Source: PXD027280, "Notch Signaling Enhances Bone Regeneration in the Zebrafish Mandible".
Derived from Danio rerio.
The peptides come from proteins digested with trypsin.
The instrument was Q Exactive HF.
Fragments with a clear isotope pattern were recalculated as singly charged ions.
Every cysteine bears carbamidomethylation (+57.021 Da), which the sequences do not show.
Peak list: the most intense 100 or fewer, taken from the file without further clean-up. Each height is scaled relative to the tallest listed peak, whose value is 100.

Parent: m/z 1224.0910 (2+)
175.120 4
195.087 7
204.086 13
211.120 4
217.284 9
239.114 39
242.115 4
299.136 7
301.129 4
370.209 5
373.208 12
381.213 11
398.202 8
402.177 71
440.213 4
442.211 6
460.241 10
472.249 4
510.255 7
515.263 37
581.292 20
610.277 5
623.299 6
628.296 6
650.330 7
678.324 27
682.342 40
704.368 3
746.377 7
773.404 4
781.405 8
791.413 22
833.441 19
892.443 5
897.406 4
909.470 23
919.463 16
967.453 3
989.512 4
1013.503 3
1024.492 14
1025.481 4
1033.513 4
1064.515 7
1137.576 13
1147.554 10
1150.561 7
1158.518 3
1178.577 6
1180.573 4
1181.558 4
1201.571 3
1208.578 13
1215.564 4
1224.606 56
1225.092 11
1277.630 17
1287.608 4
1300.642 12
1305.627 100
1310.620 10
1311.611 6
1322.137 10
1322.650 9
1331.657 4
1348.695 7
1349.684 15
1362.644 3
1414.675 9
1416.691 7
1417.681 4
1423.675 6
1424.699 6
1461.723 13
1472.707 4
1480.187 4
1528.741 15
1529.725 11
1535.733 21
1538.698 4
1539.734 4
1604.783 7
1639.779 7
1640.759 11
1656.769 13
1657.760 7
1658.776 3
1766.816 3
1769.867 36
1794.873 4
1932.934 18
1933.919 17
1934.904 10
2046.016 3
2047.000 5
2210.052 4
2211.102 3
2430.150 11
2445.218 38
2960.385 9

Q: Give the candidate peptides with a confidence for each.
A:
1. THYLYLQNNYIDQVTAESFK: fairly confident

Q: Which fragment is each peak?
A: a2 211.120, b2 239.114, internal HY 301.129, y3 381.213, b3 402.177, y4 510.255, b4 515.263, y5 581.292, a5 650.330, b5 678.324, y6 682.342, b6-H2O 773.404, y7 781.405, b6 791.413, y8-NH3 892.443, y8 909.470, b7 919.463, y9 1024.492, b17-NH3++ 1025.481, b8 1033.513, y10 1137.576, b9 1147.554, y11 1300.642, b10 1310.620, y12 1414.675, y13 1528.741, y14-NH3 1639.779, y14 1656.769, y14 13C 1657.760, y14 13C2 1658.776, y15 1769.867, y16 1932.934, y17 2046.016

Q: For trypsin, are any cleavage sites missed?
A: Count: 0.

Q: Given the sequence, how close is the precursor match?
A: Compared with the calculated m/z (1224.0975), the error amounts to -5.3 ppm.

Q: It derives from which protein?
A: Proline/arginine-rich end leucine-rich repeat protein (prelp, F1QY29), residues 106 to 125.

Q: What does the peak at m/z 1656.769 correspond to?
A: It is y14 at m/z 1656.769: the last 14 residues (QNNYIDQVTAESFK), charge 1+.